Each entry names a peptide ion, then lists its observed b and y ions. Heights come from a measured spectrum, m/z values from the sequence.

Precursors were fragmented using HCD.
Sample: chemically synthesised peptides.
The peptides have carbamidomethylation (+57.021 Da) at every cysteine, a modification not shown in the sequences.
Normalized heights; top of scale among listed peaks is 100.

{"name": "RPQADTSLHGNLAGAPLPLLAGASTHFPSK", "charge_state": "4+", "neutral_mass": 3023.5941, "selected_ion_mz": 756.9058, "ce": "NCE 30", "mass_to_charge": [147.113, 234.145, 331.198, 437.725, 466.235, 473.576, 478.266, 497.255, 501.754, 503.757, 529.606, 532.268, 558.296, 567.301, 568.284, 589.289, 599.652, 615.325, 637.346, 645.831, 663.364, 675.041, 681.350, 709.860, 716.373, 745.379, 768.433, 793.905, 803.405, 849.786, 850.447, 867.981, 869.448, 874.442, 898.809, 898.974, 924.487, 931.463, 955.516, 1002.500, 1006.506, 1115.584, 1228.668, 1325.721], "h": [6, 3, 16, 1, 7, 2, 8, 7, 5, 5, 13, 5, 7, 9, 3, 12, 12, 5, 3, 14, 21, 2, 14, 24, 4, 85, 4, 8, 9, 3, 100, 3, 8, 9, 4, 2, 3, 30, 22, 28, 3, 12, 3, 8], "annotation": ["y1", "y2", "y3", "y8²⁺", "y9²⁺", "b14³⁺", "y4", "b15³⁺", "y10²⁺", "b9²⁺", "b16³⁺", "b10²⁺", "y11²⁺", "b17³⁺", "b5", "b11²⁺", "b18³⁺", "y5", "b19³⁺", "b12²⁺", "y13²⁺", "b20³⁺", "b13²⁺", "b14²⁺", "y6", "b15²⁺", "y15²⁺", "b16²⁺", "y7", "b26³⁺", "b17²⁺", "y18²⁺", "b8", "y8", "b27³⁺", "b18²⁺", "y28³⁺", "y9", "b19²⁺", "y10", "b9", "y11", "y12", "y13"]}

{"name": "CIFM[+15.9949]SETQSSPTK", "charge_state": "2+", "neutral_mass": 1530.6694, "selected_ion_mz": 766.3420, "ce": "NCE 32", "mass_to_charge": [147.113, 248.160, 274.122, 345.213, 421.190, 432.245, 519.277, 556.250, 568.226, 629.785, 647.336, 748.384, 877.426, 964.458, 1111.494, 1258.562], "h": [11, 9, 100, 63, 35, 25, 31, 4, 7, 7, 11, 36, 20, 92, 34, 63], "annotation": ["y1", "y2", "b2", "y3", "b3", "y4", "y5", "y10²⁺", "b4", "y11²⁺", "y6", "y7", "y8", "y9", "y10", "y11"]}

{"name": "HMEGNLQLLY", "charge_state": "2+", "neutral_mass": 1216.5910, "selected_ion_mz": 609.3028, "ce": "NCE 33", "mass_to_charge": [182.081, 269.107, 285.110, 295.165, 341.652, 398.149, 405.682, 455.171, 462.224, 569.214, 682.298, 810.356, 923.440, 1036.524], "h": [16, 6, 3, 18, 28, 3, 11, 2, 8, 63, 34, 100, 59, 5], "annotation": ["y1", "b2", "b5²⁺", "y2", "b6²⁺", "b3", "b7²⁺", "b4", "b8²⁺", "b5", "b6", "b7", "b8", "b9"]}

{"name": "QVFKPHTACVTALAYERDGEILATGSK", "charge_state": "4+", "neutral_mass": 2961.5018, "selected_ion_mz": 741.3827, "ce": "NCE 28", "mass_to_charge": [147.113, 228.134, 234.145, 291.166, 375.203, 392.214, 455.251, 463.251, 535.266, 563.292, 573.809, 638.331, 670.843, 689.419, 719.862, 727.385, 755.381, 788.393, 796.399, 811.923, 820.744, 847.441, 857.772, 863.443, 875.483, 891.455, 897.965, 910.462, 912.466, 945.488, 947.499, 990.510, 1027.515, 1063.033, 1113.557, 1137.552, 1182.087, 1230.613], "h": [23, 24, 16, 25, 6, 31, 8, 26, 7, 6, 7, 5, 4, 6, 33, 3, 67, 9, 5, 60, 47, 57, 4, 11, 10, 3, 100, 2, 32, 8, 37, 8, 36, 19, 17, 3, 3, 10], "annotation": ["y1", "b2", "y2", "y3", "b3", "y4", "b8²⁺", "y5", "b9²⁺", "b15³⁺", "y11²⁺", "y12²⁺", "b12²⁺", "y7", "y13²⁺", "b13²⁺", "y14²⁺", "y22³⁺", "b21³⁺", "y15²⁺", "y23³⁺", "y16²⁺", "b23³⁺", "y24³⁺", "y9", "b24³⁺", "y17²⁺", "b25³⁺", "y25³⁺", "y26³⁺", "y18²⁺", "y10", "y19²⁺", "y20²⁺", "y21²⁺", "b20²⁺", "y22²⁺", "y23²⁺"]}

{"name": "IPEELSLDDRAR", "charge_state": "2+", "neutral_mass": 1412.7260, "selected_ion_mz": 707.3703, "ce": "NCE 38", "mass_to_charge": [175.119, 211.144, 246.156, 340.187, 402.257, 416.717, 469.229, 473.259, 517.284, 537.781, 582.313, 602.302, 632.311, 650.828, 669.345, 745.395, 832.427, 897.456, 945.511, 1012.483, 1168.584, 1203.596], "h": [21, 9, 14, 5, 28, 2, 24, 13, 15, 20, 2, 9, 4, 100, 2, 3, 5, 4, 3, 2, 6, 3], "annotation": ["y1", "b2", "y2", "b3", "y3", "y7²⁺", "b4", "y8²⁺", "y4", "y9²⁺", "b5", "y10²⁺", "y5", "y11²⁺", "b6", "y6", "y7", "b8", "y8", "b9", "b10", "y10"]}

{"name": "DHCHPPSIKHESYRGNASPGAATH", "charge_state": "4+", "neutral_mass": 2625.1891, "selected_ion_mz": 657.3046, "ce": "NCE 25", "mass_to_charge": [156.077, 253.093, 257.124, 277.140, 413.124, 518.906, 536.753, 550.183, 553.273, 561.605, 605.283, 644.805, 660.661, 669.804, 691.982, 693.012, 709.326, 738.698, 767.019, 777.856, 790.698, 792.042, 824.380, 825.385, 841.903, 944.404, 1037.469, 1039.014, 1072.499], "h": [61, 34, 9, 6, 21, 63, 16, 23, 12, 9, 6, 18, 8, 10, 16, 100, 22, 39, 16, 43, 33, 51, 38, 9, 7, 7, 6, 8, 13], "annotation": ["y1", "b2", "y2", "y6²⁺", "b3", "y15³⁺", "b9²⁺", "b4", "y6", "y16³⁺", "b10²⁺", "y13²⁺", "y19³⁺", "b11²⁺", "b18³⁺", "y20³⁺", "y14²⁺", "y21³⁺", "b21³⁺", "y15²⁺", "b22³⁺", "y22³⁺", "b23³⁺", "y9", "y16²⁺", "b8", "b18²⁺", "y20²⁺", "b9"]}

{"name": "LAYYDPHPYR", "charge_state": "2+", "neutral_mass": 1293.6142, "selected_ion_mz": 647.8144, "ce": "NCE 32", "mass_to_charge": [175.119, 185.128, 335.177, 338.182, 348.192, 392.690, 435.235, 474.222, 511.255, 555.754, 572.294, 591.272, 626.282, 669.347, 784.374, 860.394, 947.437, 1110.500, 1181.537], "h": [5, 13, 16, 5, 7, 3, 24, 4, 1, 8, 4, 4, 1, 100, 11, 1, 12, 12, 5], "annotation": ["y1", "b2", "y5²⁺", "y2", "b3", "y6²⁺", "y3", "y7²⁺", "b4", "y8²⁺", "y4", "y9²⁺", "b5", "y5", "y6", "b7", "y7", "y8", "y9"]}

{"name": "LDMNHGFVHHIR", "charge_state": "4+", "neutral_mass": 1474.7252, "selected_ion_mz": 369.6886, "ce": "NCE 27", "mass_to_charge": [175.119, 213.135, 229.118, 281.664, 288.203, 331.198, 334.851, 372.865, 416.545, 425.262, 433.243, 454.888, 501.773, 558.794, 562.321, 624.314, 661.389, 808.458, 865.479], "h": [29, 57, 7, 52, 37, 9, 22, 26, 25, 100, 42, 77, 54, 22, 45, 3, 14, 12, 37], "annotation": ["y1", "y3²⁺", "b2", "y4²⁺", "y2", "y5²⁺", "y8³⁺", "y9³⁺", "y10³⁺", "y3", "y7²⁺", "y11³⁺", "y8²⁺", "y9²⁺", "y4", "y10²⁺", "y5", "y6", "y7"]}